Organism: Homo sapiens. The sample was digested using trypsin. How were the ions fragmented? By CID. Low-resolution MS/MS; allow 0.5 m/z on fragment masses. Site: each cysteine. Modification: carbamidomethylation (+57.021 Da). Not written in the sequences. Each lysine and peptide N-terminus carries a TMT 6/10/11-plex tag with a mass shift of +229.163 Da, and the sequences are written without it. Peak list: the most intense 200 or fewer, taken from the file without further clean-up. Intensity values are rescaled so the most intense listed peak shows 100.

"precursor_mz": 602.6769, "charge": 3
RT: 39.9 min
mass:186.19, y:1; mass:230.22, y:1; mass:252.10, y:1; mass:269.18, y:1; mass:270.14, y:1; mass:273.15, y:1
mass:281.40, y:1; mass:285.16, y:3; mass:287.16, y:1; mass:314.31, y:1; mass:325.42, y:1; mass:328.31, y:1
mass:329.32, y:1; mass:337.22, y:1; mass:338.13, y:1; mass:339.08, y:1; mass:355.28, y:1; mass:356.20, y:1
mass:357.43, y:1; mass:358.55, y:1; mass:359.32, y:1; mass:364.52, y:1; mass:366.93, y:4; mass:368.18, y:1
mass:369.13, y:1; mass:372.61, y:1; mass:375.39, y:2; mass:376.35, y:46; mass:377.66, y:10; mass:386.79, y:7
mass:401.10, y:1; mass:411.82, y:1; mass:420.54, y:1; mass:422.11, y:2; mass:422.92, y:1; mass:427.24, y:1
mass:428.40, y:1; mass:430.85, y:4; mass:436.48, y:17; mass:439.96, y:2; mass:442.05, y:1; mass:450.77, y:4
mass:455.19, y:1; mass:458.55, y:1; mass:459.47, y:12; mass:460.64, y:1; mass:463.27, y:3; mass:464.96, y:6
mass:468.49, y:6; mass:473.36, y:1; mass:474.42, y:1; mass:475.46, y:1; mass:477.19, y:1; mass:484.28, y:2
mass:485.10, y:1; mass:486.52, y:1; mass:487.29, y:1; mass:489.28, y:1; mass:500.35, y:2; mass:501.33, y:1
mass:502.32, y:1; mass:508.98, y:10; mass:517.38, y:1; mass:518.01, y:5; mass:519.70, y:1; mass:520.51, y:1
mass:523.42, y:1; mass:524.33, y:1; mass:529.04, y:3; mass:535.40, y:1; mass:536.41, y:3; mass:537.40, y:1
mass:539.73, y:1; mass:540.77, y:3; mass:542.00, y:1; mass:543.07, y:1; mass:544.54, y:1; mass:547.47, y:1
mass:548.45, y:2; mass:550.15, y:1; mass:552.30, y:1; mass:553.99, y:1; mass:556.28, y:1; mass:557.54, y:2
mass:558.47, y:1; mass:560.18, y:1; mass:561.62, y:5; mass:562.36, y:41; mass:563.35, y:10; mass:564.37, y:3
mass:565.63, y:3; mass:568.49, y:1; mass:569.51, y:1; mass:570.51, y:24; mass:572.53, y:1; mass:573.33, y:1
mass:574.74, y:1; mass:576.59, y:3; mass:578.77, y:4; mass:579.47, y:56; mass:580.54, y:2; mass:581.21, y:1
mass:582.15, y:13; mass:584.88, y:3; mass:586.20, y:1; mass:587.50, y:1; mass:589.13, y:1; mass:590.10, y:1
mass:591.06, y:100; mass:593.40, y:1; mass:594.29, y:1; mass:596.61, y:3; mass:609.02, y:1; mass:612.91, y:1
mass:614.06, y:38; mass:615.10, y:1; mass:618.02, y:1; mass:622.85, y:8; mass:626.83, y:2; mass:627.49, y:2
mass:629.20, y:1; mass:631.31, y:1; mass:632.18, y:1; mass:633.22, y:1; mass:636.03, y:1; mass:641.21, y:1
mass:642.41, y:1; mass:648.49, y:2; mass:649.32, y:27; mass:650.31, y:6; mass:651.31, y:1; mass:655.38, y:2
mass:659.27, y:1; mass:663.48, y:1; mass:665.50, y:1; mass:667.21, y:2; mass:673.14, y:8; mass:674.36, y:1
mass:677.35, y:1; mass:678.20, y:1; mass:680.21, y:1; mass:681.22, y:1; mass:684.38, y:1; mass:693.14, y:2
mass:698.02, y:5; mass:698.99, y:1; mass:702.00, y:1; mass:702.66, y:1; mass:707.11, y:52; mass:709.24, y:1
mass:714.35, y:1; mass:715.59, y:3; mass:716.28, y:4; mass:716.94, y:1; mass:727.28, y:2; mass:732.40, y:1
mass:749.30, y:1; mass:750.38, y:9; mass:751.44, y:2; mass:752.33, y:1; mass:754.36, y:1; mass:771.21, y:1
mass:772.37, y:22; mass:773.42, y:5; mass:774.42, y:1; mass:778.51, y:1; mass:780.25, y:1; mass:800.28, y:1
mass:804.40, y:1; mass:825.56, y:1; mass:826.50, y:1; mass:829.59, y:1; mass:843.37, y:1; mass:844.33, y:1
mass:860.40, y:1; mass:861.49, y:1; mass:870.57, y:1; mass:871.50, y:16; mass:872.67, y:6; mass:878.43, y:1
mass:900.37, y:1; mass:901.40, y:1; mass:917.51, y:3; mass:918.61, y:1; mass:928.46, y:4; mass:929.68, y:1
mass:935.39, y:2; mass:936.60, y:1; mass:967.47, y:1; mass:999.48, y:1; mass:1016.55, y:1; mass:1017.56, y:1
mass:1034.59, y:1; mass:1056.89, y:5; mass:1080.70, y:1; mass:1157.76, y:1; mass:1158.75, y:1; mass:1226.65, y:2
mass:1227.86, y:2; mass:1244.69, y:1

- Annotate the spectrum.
  579.47,b9^2
707.11,b11-H2O^2
376.35,y1
562.36,y2
614.06,b10-H2O^2
649.32,y3
570.51,b9-H2O^2
772.37,b5
436.48,b6^2
871.50,b6
459.47,y6-H2O^2
508.98,y7-H2O^2
563.35,y2 13C
750.38,y4
622.85,b10^2
650.31,y3 13C
464.96,b7^2
872.67,b6 13C
773.42,b5 13C
928.46,b7
935.39,y6
751.44,y4 13C
1226.65,b10-H2O

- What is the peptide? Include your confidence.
  LDNTVVGQTSWK
Assignment confidence: very strong
Other possibilities: none

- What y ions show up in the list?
  y1, y2, y3, y4 and y6.

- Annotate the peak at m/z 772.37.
  The peak at m/z 772.37 is assigned to b5, which represents the first 5 residues (LDNTV), charge 1+.

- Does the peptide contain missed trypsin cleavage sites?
  None present.

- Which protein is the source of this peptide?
  Serine/threonine-protein kinase N1 (PKN1, Q16512), residues 397 to 408 (other genes whose proteins hold it: 1).